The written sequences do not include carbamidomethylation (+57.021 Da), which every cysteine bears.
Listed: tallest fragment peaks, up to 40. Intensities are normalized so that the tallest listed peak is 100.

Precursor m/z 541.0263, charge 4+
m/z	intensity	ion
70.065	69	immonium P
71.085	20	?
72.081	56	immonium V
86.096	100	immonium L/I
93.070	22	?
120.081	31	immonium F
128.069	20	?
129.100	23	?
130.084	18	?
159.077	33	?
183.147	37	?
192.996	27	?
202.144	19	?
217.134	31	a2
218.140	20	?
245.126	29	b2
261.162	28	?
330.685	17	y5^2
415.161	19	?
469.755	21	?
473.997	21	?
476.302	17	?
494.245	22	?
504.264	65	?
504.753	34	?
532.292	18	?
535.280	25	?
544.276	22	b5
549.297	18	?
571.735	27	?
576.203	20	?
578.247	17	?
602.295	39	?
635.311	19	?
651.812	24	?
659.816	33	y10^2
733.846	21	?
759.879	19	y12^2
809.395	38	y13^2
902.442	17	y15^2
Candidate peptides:
  FPLGEVSLEEREDEEVKR: highly likely, 90%
Molecular formula: C93H149N25O34
Monoisotopic mass: 2160.0699 Da
Share of listed intensity explained: 40%
Bond coverage: 6 of 17
Protein: Outer envelope pore protein 37 (L484_020346, W9RFB9)
Neutral mass: 2160.076 Da
Residues the ladder does not order: F1-P2, G4-E5, S7-L8, E9-D13, E14-R18

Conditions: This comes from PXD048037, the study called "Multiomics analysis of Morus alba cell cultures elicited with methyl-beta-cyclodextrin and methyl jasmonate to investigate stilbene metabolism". Sample from Morus alba. Lyophilized cells washed, phenol protein extraction, methanol/ammonium acetate precipitation, trypsin digestion, C18 cleanup; Agilent 1290 UHPLC with AdvanceBio Peptide mapping column, 3-40% ACN gradient, 6550 iFunnel Q-TOF, Auto MS/MS top 20, label-free. Proteolysis was carried out with trypsin. Spectra were recorded on 6550 iFunnel Q-TOF LC/MS using CID fragmentation.